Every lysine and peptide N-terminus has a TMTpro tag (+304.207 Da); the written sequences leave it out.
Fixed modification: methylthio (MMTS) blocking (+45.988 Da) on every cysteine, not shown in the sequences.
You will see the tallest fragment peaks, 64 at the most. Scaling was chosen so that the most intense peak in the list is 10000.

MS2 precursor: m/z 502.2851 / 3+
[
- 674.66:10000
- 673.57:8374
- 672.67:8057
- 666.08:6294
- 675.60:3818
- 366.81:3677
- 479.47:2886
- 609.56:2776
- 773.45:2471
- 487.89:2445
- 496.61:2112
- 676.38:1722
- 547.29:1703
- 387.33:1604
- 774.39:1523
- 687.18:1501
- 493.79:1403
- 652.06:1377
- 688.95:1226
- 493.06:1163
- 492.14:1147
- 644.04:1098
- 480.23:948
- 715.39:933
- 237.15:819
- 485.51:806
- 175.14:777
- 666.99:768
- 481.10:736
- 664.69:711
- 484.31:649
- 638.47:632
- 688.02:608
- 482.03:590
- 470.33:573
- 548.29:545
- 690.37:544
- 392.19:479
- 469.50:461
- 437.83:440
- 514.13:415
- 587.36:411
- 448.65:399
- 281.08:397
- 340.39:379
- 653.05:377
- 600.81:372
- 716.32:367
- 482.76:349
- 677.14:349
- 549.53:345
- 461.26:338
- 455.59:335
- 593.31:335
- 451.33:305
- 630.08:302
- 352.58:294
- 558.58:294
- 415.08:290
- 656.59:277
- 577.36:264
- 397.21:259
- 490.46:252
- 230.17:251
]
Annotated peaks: 175.14 is y1+; 366.81 is b4++; 387.33 is y7++; 392.19 is b1+; 451.33 is a2+; 461.26 is b2-H2O+; 490.46 is y4+; 496.61 is p-H2O+++; 547.29 is y5+; 609.56 is b9++; 666.08 is b10++; 715.39 is b4-NH3+; 716.32 is b4-NH3+ M+1; 773.45 is y7+; 774.39 is y7+ M+1
Rank 1: SSPRPEGTTLR (secure, 99%)
Theoretical neutral mass: 1503.8330 Da
Precursor error: +0.3 ppm
Bond coverage: 6 of 10
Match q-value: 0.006
Protein match: Striated muscle preferentially expressed protein kinase (SPEG, Q15772)
Residues: 2948-2958
Residues whose order the peaks leave open: S2-R4, P5-E6

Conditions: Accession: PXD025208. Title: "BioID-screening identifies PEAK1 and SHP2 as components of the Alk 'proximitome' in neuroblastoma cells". Sample origin: Homo sapiens. Recorded for this sample: strain: neuroblastoma cell line expressing inducible ALK-BirA*; material: cells; extract: streptavidin pull-down of biotinylated proteins. Enzyme used for proteolysis: trypsin. The mass spectrometer used was Orbitrap Fusion Lumos, with CID as the fragmentation method. MS2 resolution: low (0.5 m/z tolerance).